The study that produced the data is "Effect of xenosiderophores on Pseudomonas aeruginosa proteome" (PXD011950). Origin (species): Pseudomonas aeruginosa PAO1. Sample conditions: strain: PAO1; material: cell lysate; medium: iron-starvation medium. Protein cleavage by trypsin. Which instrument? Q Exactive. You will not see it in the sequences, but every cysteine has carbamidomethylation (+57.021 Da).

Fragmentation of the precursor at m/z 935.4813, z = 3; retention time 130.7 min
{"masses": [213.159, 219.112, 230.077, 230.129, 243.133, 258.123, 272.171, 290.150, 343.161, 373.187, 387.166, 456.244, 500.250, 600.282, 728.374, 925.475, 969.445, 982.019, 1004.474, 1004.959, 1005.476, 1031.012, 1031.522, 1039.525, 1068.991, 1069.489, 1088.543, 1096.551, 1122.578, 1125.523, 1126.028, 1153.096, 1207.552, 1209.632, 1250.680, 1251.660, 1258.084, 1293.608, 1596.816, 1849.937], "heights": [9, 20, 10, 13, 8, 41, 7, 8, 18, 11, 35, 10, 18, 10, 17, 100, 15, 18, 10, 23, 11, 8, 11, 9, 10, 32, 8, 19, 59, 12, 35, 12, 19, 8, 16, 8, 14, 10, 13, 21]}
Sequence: AWELLNDIPGVSCVKPMGALYAFPR [probable, 90%]
Mods: only the fixed ones; Calculated mass: 2803.4190 Da; Intensity explained: 66%; Cleavages seen: 11 of 24; Protein match: Glutamate-pyruvate aminotransferase AlaA (PA2828, Q9I015); Location: 312-336; Observed mass: 2803.422 Da; Residues whose order the peaks leave open: A1-W2, P9-V11, S12-V14, P16-F23, P24-R25
Peak annotations: 219.112 [int AF], 230.077 [int ND], 230.129 [a2], 243.133 [int EL], 258.123 [b2], 272.171 [y2], 343.161 [int LND], 387.166 [b3], 456.244 [int LLND], 500.250 [b4], 600.282 [int PGVSCV], 925.475 [y17^2], 982.019 [y18^2], 1031.012 [y19-NH3^2], 1031.522 [y19-NH3^2+i], 1039.525 [y19^2], 1096.551 [y20^2], 1122.578 [y10], 1153.096 [y21^2], 1209.632 [y22^2], 1250.680 [y11], 1596.816 [y14], 1849.937 [y17]